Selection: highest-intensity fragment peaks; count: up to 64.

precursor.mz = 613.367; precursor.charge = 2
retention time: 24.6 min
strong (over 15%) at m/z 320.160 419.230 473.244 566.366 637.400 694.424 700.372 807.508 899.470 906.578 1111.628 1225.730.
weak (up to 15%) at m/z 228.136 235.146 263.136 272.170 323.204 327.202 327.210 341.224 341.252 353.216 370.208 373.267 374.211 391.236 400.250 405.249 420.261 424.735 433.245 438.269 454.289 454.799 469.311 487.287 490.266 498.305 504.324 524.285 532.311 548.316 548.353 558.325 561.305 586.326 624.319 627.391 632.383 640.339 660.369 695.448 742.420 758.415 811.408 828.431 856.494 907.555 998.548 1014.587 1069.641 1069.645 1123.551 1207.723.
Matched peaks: 469.31 y4+; 566.37 y5+ +P; 637.40 y6+ +A; 694.42 y7+ +G; 807.51 y8+ +L; 906.58 y9+ +V; 1069.64 y10+ +Y; 320.16 b3+ +GVY; 419.23 b4+ +V; 532.31 b5+ +L; 660.37 b7+ +GA; 391.24 a4+; 1225.73 precursor+; 235.15 internal-VY-CO; 263.14 internal-VY; 420.26 internal-PPPK; 433.25 internal-YVLG
Possible peptides:
- GVYVLGAPPPKK - secure
PTMs: none | Formula: C59H96N14O14 | Intensity explained: 64% | Bonds covered: 7 of 11 | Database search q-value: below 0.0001 | Source protein: Aspartate-semialdehyde dehydrogenase (asd, A0A0H3C356) | Species: Caulobacter vibrioides | Measured neutral mass: 1224.719 Da
Looks chimeric with: LNVAQNLSNPR, 2+, precursor 613.33. Ions: 228.14 b2+; 272.17 y2+; 327.20 b3+; 473.24 y4+; 586.33 y5+; 640.34 b6+; 700.37 y6+; 828.43 y7+; 899.47 y8+

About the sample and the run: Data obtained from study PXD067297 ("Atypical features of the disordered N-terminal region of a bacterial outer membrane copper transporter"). Sample source (organism): Caulobacter vibrioides NA1000. Digestion: trypsin. The measurements were made on timsTOF Pro.